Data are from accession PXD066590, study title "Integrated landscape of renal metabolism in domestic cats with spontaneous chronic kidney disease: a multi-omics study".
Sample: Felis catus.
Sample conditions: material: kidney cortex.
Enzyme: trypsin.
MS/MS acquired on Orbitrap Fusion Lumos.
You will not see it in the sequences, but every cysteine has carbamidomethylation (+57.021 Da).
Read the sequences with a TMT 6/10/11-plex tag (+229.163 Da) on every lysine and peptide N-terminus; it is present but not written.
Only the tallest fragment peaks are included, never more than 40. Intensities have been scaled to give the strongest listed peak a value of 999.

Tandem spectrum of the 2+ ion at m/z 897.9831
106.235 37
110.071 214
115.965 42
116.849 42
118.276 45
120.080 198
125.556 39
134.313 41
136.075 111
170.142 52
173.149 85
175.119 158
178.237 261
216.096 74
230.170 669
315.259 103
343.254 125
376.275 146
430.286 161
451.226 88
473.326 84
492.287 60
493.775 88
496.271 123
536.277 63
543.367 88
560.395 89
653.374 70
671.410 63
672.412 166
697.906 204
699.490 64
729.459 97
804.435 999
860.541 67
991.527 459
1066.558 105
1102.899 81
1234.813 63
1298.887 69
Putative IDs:
#1 LSLEFGDPANSLFR | 90%
PTMs: only the fixed ones
Chemical formula: C79[13C]4H128N19[15N]O24
Calculated mass: 1793.9515 Da
Intensity explained: 55%
Backbone bonds with an ion: 6 of 13
Protein match: Phosphodiesterase 12 (PDE12, A0ABI7ZSS5)
Location: 182-195
Taxon: Felis catus
Precursor neutral mass: 1793.952 Da
Marked peaks: 804.435 = y7; 230.170 = tag ion; 991.527 = b7; 120.080 = imm(F); 672.412 = b4; 430.286 = b2; 175.119 = y1; 343.254 = b1; 315.259 = a1; 451.226 = y8-H2O++; 543.367 = b3